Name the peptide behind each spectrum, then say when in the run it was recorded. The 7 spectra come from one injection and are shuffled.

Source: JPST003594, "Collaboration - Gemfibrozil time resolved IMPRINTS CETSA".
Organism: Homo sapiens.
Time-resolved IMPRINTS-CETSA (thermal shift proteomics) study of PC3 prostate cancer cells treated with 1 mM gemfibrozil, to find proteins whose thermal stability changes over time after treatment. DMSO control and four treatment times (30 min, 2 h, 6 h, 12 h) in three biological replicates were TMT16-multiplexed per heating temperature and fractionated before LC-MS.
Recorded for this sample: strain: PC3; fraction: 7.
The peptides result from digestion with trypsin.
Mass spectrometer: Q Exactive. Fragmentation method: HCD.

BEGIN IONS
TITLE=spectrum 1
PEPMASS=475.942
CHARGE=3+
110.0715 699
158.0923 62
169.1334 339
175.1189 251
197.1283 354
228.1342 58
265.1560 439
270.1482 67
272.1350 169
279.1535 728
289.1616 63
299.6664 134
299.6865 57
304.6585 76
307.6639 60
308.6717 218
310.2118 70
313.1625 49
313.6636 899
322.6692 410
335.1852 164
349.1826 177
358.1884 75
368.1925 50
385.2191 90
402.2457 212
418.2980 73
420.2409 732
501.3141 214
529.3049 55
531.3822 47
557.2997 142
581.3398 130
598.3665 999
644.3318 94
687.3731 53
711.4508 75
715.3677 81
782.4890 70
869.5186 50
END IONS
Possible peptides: {"[+304.2071]-DHSAIPVINR": "confident, 99%"}
Assigned peaks:
- 110.0715: Imm-H
- 158.0923: y1-NH3
- 169.1334: int PV-CO
- 175.1189: y1
- 197.1283: int PV
- 228.1342: int IN
- 270.1482: b2-H2O^2+
- 272.1350: y2-NH3
- 279.1535: b2^2+
- 289.1616: y2
- 299.6865: y5^2+
- 310.2118: int IPV
- 313.6636: b3-H2O^2+
- 322.6692: b3^2+
- 349.1826: b4-H2O^2+
- 358.1884: b4^2+
- 385.2191: y3-NH3
- 402.2457: y3
- 420.2409: b1
- 501.3141: y4
- 529.3049: a2
- 557.2997: b2
- 581.3398: y5-NH3
- 598.3665: y5
- 644.3318: b3
- 687.3731: a4
- 711.4508: y6
- 715.3677: b4
- 782.4890: y7
- 869.5186: y8
Retention time: 35.4 min

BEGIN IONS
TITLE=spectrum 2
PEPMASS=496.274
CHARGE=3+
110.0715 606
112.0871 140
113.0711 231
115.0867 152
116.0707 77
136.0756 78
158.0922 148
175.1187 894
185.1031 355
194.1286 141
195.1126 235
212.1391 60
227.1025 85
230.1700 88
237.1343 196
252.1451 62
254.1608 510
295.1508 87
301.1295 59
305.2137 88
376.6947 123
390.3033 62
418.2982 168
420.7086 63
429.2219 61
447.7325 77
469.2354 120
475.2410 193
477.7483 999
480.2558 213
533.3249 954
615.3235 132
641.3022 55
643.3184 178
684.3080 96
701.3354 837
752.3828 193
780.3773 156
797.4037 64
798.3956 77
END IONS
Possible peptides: {"[+304.2071]-LDPRPEYHR": "confident, 99%"}
Assigned peaks:
- 110.0715: Imm-H
- 112.0871: Imm-R-NH3
- 136.0756: Imm-Y
- 158.0922: y1-NH3
- 175.1187: y1
- 227.1025: int PE
- 254.1608: int PR
- 295.1508: y2-NH3
- 301.1295: int YH
- 305.2137: tag ion
- 390.3033: a1
- 418.2982: b1
- 420.7086: y6-NH3^2+
- 429.2219: y6^2+
- 469.2354: y7-NH3^2+
- 475.2410: y3
- 477.7483: y7^2+
- 480.2558: int PRPE
- 533.3249: b2
- 643.3184: int PRPEY
- 684.3080: y5-NH3
- 701.3354: y5
- 780.3773: int PRPEYH
Retention time: 28.2 min

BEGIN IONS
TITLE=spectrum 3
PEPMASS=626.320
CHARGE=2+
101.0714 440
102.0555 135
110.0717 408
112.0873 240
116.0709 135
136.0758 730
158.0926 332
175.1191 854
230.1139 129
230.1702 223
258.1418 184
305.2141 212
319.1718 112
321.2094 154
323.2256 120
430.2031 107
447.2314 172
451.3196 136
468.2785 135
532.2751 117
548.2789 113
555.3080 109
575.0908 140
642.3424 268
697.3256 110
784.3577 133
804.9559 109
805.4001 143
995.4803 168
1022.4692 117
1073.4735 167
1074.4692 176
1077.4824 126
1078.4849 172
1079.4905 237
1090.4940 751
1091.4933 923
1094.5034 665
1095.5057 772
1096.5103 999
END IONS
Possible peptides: {"[+304.2071]-YSSYQGSR": "confident, 99%"}
Assigned peaks:
- 101.0714: Imm-Q
- 112.0873: Imm-R-NH3
- 136.0758: Imm-Y
- 158.0926: y1-NH3
- 175.1191: y1
- 305.2141: tag ion
- 319.1718: y3
- 430.2031: y4-NH3
- 447.2314: y4
- 468.2785: b1
- 555.3080: b2
- 642.3424: b3
- 697.3256: y6
- 784.3577: y7
- 805.4001: b4
Retention time: 27.4 min

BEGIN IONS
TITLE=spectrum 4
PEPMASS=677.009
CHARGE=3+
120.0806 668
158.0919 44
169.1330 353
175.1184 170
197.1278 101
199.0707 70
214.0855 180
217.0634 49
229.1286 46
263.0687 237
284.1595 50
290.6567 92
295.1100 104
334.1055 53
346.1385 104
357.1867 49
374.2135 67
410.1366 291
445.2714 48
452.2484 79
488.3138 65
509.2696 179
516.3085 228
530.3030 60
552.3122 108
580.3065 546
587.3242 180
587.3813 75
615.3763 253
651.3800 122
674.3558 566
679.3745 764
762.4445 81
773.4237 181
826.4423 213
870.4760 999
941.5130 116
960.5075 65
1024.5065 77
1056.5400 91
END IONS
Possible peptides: {"[+304.2071]-M[+15.9949]GAVFM[+15.9949]DAPVSGGVGAAR": "confident, 99%"}
Assigned peaks:
- 120.0806: Imm-F
- 158.0919: y1-NH3
- 169.1330: int PV-CO
- 175.1184: y1
- 197.1278: int PV
- 229.1286: y2-NH3
- 263.0687: int M[+15.9949]D
- 284.1595: int PVS
- 295.1100: int FM[+15.9949]
- 334.1055: int M[+15.9949]DA
- 357.1867: y4-NH3
- 374.2135: y4
- 410.1366: int FM[+15.9949]D
- 445.2714: b2-CH4SO
- 452.2484: b1
- 509.2696: b2
- 516.3085: b3-CH4SO
- 530.3030: y6
- 552.3122: a3
- 580.3065: b3
- 587.3242: y7
- 615.3763: b4-CH4SO
- 651.3800: a4
- 674.3558: y8
- 679.3745: b4
- 762.4445: b5-CH4SO
- 773.4237: y9
- 826.4423: b5
- 870.4760: y10
- 941.5130: y11
- 1024.5065: b7-CH4SO
- 1056.5400: y12
Retention time: 47.0 min

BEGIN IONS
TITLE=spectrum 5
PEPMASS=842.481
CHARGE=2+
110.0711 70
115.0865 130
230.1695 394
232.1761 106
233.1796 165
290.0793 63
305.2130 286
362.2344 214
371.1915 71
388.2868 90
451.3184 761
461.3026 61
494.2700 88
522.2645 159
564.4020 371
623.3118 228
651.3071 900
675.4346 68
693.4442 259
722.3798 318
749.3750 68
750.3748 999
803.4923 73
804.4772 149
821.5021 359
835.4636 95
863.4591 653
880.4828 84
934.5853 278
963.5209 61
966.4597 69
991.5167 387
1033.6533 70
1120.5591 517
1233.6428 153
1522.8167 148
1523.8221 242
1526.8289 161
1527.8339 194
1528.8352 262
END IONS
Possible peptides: {"[+304.2071]-GC[+57.0215]EVIQEIK[+304.2071]": "confident, 99%"}
Assigned peaks:
- 290.0793: int C[+57.0215]E
- 305.2130: tag ion
- 362.2344: b1
- 371.1915: int IQE
- 451.3184: y1
- 494.2700: a2
- 522.2645: b2
- 564.4020: y2
- 623.3118: a3
- 651.3071: b3
- 675.4346: y3-H2O
- 693.4442: y3
- 722.3798: a4
- 750.3748: b4
- 803.4923: y4-H2O
- 804.4772: y4-NH3
- 821.5021: y4
- 835.4636: a5
- 863.4591: b5
- 934.5853: y5
- 963.5209: a6
- 991.5167: b6
- 1033.6533: y6
- 1120.5591: b7
- 1233.6428: b8
Retention time: 49.3 min

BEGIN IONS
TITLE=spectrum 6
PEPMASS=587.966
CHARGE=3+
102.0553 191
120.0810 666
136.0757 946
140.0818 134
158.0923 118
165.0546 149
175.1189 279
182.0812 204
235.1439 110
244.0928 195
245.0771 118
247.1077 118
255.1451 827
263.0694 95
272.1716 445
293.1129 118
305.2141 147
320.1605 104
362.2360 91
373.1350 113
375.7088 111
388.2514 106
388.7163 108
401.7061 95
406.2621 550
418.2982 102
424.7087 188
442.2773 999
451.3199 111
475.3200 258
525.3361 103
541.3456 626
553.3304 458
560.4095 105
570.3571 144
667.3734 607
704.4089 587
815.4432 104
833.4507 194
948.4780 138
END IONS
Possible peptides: {"[+304.2071]-TFNM[+15.9949]DEYVGLPR": "confident, 99%"}
Assigned peaks:
- 102.0553: Imm-E
- 120.0810: Imm-F
- 136.0757: Imm-Y
- 158.0923: y1-NH3
- 175.1189: y1
- 245.0771: int DE
- 255.1451: y2-NH3
- 263.0694: int M[+15.9949]D
- 272.1716: y2
- 293.1129: int EY
- 305.2141: tag ion
- 320.1605: int YVG
- 406.2621: b1
- 442.2773: y4
- 525.3361: a2
- 541.3456: y5
- 553.3304: b2
- 667.3734: b3
- 704.4089: y6
- 815.4432: y7-H2O
- 833.4507: y7
- 948.4780: y8
Retention time: 51.7 min

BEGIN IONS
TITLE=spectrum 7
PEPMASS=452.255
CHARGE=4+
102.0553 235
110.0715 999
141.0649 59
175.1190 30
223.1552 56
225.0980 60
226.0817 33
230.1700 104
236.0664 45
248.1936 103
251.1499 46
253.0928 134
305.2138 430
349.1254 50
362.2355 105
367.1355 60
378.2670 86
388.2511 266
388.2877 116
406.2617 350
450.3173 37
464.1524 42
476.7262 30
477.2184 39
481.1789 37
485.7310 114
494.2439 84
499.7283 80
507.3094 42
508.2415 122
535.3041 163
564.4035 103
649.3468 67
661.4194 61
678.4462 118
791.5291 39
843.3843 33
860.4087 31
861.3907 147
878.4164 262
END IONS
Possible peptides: {"[+304.2071]-TENNDHINLK[+304.2071]": "confident, 99%"}
Assigned peaks:
- 102.0553: Imm-E
- 110.0715: Imm-H
- 223.1552: int HI-CO
- 225.0980: int DH-CO
- 251.1499: int HI
- 253.0928: int DH
- 305.2138: tag ion
- 367.1355: int NDH
- 378.2670: a1
- 406.2617: b1
- 481.1789: int NNDH
- 499.7283: b6-NH3^2+
- 507.3094: a2
- 508.2415: b6^2+
- 535.3041: b2
- 564.4035: y2
- 649.3468: b3
- 661.4194: y3-NH3
- 678.4462: y3
- 791.5291: y4
- 860.4087: b5-H2O
- 861.3907: b5-NH3
- 878.4164: b5
Retention time: 34.8 min